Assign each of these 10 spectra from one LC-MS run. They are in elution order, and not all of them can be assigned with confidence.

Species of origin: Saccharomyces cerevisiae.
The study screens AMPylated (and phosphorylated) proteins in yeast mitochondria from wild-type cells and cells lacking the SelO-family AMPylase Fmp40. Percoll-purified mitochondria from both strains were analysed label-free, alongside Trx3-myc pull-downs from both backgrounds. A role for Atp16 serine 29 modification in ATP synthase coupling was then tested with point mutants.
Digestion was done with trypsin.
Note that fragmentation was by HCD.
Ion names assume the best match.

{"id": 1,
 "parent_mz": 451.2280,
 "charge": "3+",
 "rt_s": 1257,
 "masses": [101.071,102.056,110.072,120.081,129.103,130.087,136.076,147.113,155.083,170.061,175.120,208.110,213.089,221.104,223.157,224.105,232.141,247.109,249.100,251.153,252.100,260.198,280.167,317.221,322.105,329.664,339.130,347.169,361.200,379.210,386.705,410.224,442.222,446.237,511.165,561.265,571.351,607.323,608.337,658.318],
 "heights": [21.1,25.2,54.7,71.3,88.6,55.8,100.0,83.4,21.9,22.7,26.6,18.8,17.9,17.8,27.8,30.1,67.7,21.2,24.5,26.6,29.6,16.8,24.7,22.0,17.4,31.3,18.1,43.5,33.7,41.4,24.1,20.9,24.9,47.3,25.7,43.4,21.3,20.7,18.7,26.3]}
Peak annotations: [(101.071, "immonium Q"), (110.072, "immonium H"), (175.120, "y1"), (223.157, "a2"), (232.141, "y2"), (251.153, "b2"), (329.664, "y6 2+"), (347.169, "y3"), (361.200, "b3-H2O"), (379.210, "b3"), (446.237, "y4"), (561.265, "y5"), (607.323, "b5"), (658.318, "y6")]
Peptide matches: {"HIQIDSPDVN[Deamidated]GR": "99%"}
Modifications: deamidation on N10 | Formula: C56H90N18O21 | Precursor error: +6.9 ppm | Bonds covered: 9 of 11 | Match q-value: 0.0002 | From protein: Mitochondrial inner membrane m-AAA protease component YTA10 (AFG3, P39925) | Protein's organism: Saccharomyces cerevisiae | Measured neutral mass: 1350.662 Da | Order not fixed by the main ion series: H1-I2, I4-D5

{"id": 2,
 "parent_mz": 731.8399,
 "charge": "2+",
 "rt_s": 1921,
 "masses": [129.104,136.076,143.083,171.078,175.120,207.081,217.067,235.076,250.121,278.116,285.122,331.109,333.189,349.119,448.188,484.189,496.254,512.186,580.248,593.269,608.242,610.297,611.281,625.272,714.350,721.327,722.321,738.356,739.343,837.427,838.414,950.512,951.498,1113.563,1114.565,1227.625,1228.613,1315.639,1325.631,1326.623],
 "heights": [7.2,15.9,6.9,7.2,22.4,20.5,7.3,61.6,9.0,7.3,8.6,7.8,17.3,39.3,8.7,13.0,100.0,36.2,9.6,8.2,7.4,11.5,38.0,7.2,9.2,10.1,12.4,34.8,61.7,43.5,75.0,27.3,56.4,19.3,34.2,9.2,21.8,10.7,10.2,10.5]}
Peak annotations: [(136.076, "immonium Y"), (171.078, "b2-CH4SO"), (175.120, "y1"), (207.081, "a2"), (217.067, "b2-H2O"), (235.076, "b2"), (250.121, "int NY-CO"), (278.116, "int NY"), (285.122, "b3-CH4SO"), (331.109, "b3-H2O"), (333.189, "y3"), (349.119, "b3"), (448.188, "b4-CH4SO"), (484.189, "a4"), (496.254, "y4"), (512.186, "b4"), (593.269, "y5-H2O"), (608.242, "b5-NH3"), (611.281, "y5"), (625.272, "b5"), (721.327, "y6-H2O"), (722.321, "y6-NH3"), (739.343, "y6"), (838.414, "y7"), (951.498, "y8"), (1114.565, "y9"), (1228.613, "y10"), (1315.639, "y11")]
Peptide matches: {"M[Oxidation]SNYLVQN[Deamidated]YGTR": "98%"}
Modifications: oxidation on M1 and deamidation on N8 | Formula: C62H95N17O22S | Precursor error: +6.4 ppm | Bonds covered: 10 of 11 | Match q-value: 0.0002 | From protein: Glycerol-3-phosphate dehydrogenase, mitochondrial (GUT2, P32191) | Protein's organism: Saccharomyces cerevisiae | Measured neutral mass: 1461.665 Da | Order not fixed by the main ion series: G10-T11

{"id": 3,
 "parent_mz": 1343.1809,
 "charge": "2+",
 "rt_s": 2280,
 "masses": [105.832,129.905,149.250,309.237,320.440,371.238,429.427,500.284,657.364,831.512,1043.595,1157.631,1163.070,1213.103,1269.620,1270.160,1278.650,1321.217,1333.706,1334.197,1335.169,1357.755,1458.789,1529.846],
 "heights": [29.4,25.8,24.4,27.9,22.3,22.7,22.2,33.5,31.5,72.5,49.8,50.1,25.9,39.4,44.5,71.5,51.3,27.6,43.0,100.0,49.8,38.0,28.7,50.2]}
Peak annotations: [(500.284, "b5"), (831.512, "y7"), (1043.595, "y9"), (1157.631, "y10"), (1213.103, "b22 2+"), (1269.620, "b23 2+"), (1278.650, "y23 2+"), (1333.706, "precursor-H2O 2+"), (1334.197, "precursor-NH3 2+"), (1357.755, "y12"), (1458.789, "y13"), (1529.846, "y14")]
Peptide matches: {"KGNVTYYEAEATSINPDRNTVTIK as its M+1 isotope": "85%", "KGN[Deamidated]VTYYEAEATSINPDRNTVTIK": "5%"}
Modifications: none | Formula: C116H186N32O41 | Bonds covered: 10 of 23 | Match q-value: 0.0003 | From protein: Rotenone-insensitive NADH-ubiquinone oxidoreductase, mitochondrial (NDI1, P32340) | Protein's organism: Saccharomyces cerevisiae | Measured neutral mass: 2684.347 Da (M+1 peak) | Order not fixed by the main ion series: G2-T5, Y6-E10, S13-I14, P16-D17, R18-T22

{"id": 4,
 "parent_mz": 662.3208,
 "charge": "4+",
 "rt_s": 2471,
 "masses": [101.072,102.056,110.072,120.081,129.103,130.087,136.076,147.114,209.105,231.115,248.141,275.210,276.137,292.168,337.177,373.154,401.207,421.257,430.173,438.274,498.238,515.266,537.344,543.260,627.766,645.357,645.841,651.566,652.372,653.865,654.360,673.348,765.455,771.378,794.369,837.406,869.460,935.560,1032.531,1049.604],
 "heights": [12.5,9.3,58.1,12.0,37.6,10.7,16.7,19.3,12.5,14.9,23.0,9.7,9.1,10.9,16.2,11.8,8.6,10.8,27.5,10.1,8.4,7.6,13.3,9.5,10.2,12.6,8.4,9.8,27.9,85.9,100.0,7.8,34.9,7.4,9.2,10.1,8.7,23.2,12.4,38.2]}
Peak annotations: [(101.072, "immonium Q"), (102.056, "immonium E"), (110.072, "immonium H"), (129.103, "y1-H2O"), (130.087, "y1-NH3"), (136.076, "immonium Y"), (147.114, "y1"), (209.105, "b2"), (337.177, "b6 2+"), (401.207, "b7 2+"), (421.257, "b4"), (627.766, "b11 2+"), (673.348, "b6")]
Peptide matches: {"HAVLHDQQSEAIYTPLSTLNNEK with a calcium ion in place of two protons (+37.947 Da) (unlocalised)": "40%"}
Measured neutral mass: 2645.254 Da

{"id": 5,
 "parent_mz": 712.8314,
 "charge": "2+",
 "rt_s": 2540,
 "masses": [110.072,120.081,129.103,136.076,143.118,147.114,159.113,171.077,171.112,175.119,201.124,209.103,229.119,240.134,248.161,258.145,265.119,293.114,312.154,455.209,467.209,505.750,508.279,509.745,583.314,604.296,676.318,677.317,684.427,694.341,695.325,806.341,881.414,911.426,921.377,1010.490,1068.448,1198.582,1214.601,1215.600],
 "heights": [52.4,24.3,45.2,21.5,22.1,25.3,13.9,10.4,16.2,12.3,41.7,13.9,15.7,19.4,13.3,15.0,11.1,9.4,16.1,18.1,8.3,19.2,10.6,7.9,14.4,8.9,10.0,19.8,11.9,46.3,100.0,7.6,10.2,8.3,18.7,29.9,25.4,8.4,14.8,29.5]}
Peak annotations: [(120.081, "immonium F"), (129.103, "y1-H2O"), (143.118, "a2"), (147.114, "y1"), (171.112, "b2"), (240.134, "b3-H2O"), (258.145, "b3"), (604.296, "y6"), (806.341, "y8"), (921.377, "y9"), (1068.448, "y10")]
Peptide matches: {"GISVFDSN[Deamidated]GDEVGK": "95%"}
Modifications: deamidation on N8 | Formula: C60H93N15O25 | Precursor error: +1.1 ppm | Bonds covered: 7 of 13 | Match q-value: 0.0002 | From protein: Sideroflexin FSF1 (FSF1, Q12029) | Protein's organism: Saccharomyces cerevisiae | Measured neutral mass: 1423.648 Da | Order not fixed by the main ion series: G1-I2, S7-N8, G9-G13

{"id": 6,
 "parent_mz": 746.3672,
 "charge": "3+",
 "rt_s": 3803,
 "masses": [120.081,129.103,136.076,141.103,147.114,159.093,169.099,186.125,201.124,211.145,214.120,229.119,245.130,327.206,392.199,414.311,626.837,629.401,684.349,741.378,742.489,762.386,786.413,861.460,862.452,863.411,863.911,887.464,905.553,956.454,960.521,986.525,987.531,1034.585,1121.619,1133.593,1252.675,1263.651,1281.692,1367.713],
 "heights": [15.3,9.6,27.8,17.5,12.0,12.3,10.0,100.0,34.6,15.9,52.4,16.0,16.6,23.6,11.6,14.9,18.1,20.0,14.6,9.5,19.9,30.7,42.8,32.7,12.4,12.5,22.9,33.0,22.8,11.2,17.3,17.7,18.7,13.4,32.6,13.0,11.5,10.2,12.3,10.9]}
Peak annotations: [(129.103, "y1-H2O"), (136.076, "immonium Y"), (147.114, "y1"), (159.093, "immonium W"), (186.125, "a2"), (214.120, "b2"), (327.206, "b3"), (414.311, "y3"), (626.837, "y10 2+"), (629.401, "y5"), (742.489, "y6"), (905.553, "y7"), (1034.585, "y8"), (1121.619, "y9"), (1252.675, "y10")]
Peptide matches: {"NVLWDENNMSEYLTNPK[Trimethyl]K": "90%"}
Modifications: trimethylation on K17 | Formula: C99H153N25O32S | Precursor error: -1.6 ppm | Bonds covered: 10 of 17 | From protein: Cytochrome c isoform 1 (CYC1, P00044) | Protein's organism: Saccharomyces cerevisiae | Measured neutral mass: 2236.080 Da | Order not fixed by the main ion series: N1-V2, W4-N8, T14-N15, P16-K17

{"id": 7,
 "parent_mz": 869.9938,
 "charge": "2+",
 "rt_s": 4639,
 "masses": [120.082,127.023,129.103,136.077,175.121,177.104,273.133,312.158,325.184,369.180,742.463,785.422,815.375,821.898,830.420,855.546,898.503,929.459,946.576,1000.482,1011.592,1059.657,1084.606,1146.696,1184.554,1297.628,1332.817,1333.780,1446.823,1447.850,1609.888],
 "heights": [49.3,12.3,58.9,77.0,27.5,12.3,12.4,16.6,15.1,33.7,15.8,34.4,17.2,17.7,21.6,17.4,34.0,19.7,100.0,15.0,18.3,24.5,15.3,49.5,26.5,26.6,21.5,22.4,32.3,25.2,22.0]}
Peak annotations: [(136.077, "immonium Y"), (175.121, "y1"), (946.576, "y8"), (1059.657, "y9"), (1146.696, "y10"), (1446.823, "y12"), (1609.888, "y13")]
Peptide matches: {"KYNWSLPSVLLVYR as its M+1 isotope": "90%"}
Modifications: none | Formula: C84H128N20O20 | Bonds covered: 6 of 13 | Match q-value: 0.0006 | From protein: Mitochondrial 2-oxodicarboxylate carrier 1 (ODC1, Q03028) | Protein's organism: Saccharomyces cerevisiae | Measured neutral mass: 1737.973 Da (M+1 peak) | Order not fixed by the main ion series: N3-W4, P7-Y13

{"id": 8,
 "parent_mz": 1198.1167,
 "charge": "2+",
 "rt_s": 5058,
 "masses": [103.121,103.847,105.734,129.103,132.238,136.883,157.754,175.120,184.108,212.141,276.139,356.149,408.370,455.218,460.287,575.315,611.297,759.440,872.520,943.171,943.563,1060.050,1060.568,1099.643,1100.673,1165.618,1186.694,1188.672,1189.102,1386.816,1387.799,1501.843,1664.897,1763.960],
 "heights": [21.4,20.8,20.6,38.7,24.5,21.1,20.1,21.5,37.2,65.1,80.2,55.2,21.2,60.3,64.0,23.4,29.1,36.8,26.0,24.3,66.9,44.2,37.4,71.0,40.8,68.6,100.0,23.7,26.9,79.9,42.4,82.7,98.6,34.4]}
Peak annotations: [(175.120, "y1"), (212.141, "b2-CH4SO"), (276.139, "b2"), (356.149, "int PEE"), (455.218, "int PEEV"), (460.287, "y4"), (575.315, "y5"), (759.440, "y7"), (872.520, "y8"), (943.563, "y9"), (1060.050, "y20 2+"), (1099.643, "y11"), (1165.618, "precursor-CH4SO 2+"), (1186.694, "y12"), (1189.102, "precursor-NH3 2+"), (1386.816, "y14"), (1501.843, "y15"), (1664.897, "y16"), (1763.960, "y17")]
Peptide matches: {"M[Oxidation]KPEEVYDSISGVALALDLTAR as its M+1 isotope": "99%"}
Modifications: oxidation on M1 | Formula: C104H172N26O36S | Bonds covered: 13 of 21 | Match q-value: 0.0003 | From protein: Oxaloacetate tautomerase FMP41, mitochondrial (FMP41, P53889) | Protein's organism: Saccharomyces cerevisiae | Measured neutral mass: 2394.219 Da (M+1 peak) | Order not fixed by the main ion series: M1-K2, P3-E5, S9-I10, G12-V13, A16-L17, L19-A21

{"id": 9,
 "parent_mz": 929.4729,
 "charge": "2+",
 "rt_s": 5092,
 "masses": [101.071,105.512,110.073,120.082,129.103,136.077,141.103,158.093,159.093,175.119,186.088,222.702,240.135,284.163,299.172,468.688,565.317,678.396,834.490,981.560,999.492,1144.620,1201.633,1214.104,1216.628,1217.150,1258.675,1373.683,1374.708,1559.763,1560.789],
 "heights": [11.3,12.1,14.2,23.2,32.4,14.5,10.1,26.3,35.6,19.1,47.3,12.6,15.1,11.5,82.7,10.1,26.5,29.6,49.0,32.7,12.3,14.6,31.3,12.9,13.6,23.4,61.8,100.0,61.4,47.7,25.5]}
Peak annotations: [(101.071, "immonium Q"), (120.082, "immonium F"), (136.077, "immonium Y"), (158.093, "a2"), (159.093, "immonium W"), (175.119, "y1"), (186.088, "b2"), (299.172, "b3"), (565.317, "y4"), (678.396, "y5"), (834.490, "y7"), (981.560, "y8"), (1144.620, "y9"), (1201.633, "y10"), (1258.675, "y11"), (1373.683, "y12"), (1559.763, "y13")]
Peptide matches: {"NALWN[Deamidated]GGYFGVIYQVR": "90%"}
Modifications: deamidation on N5 | Formula: C88H124N22O23 | Precursor error: +5.5 ppm | Bonds covered: 11 of 15 | From protein: Mitochondrial 2-oxodicarboxylate carrier 2 (ODC2, Q99297) | Protein's organism: Saccharomyces cerevisiae | Measured neutral mass: 1856.931 Da | Order not fixed by the main ion series: N1-A2, G10-V11, Y13-V15

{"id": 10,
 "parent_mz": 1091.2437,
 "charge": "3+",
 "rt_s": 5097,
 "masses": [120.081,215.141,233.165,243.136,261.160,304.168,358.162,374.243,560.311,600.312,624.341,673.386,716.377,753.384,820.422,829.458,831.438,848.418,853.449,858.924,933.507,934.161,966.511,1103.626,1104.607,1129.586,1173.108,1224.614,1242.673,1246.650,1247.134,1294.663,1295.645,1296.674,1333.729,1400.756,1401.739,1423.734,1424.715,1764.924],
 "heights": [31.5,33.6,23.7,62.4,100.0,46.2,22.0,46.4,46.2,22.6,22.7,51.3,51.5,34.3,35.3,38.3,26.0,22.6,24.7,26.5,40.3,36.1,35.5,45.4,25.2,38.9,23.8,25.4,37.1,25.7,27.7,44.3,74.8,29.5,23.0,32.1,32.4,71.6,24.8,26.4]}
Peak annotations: [(120.081, "immonium F"), (215.141, "a2"), (243.136, "b2"), (358.162, "int EID"), (716.377, "y7"), (829.458, "y8"), (858.924, "b15 2+"), (1129.586, "y10"), (1173.108, "y21 2+"), (1242.673, "y11")]
Peptide matches: {"LEIDPLVFHDVN[Deamidated]HGELTVIYHLGAELGNR": "65%", "LEIDPLVFHDVNHGELTVIYHLGAELGNR as its M+1 isotope": "25%"}
From protein: MIOREX complex component 3 (MRX3, P38172) | Protein's organism: Saccharomyces cerevisiae | Measured neutral mass: 3270.709 Da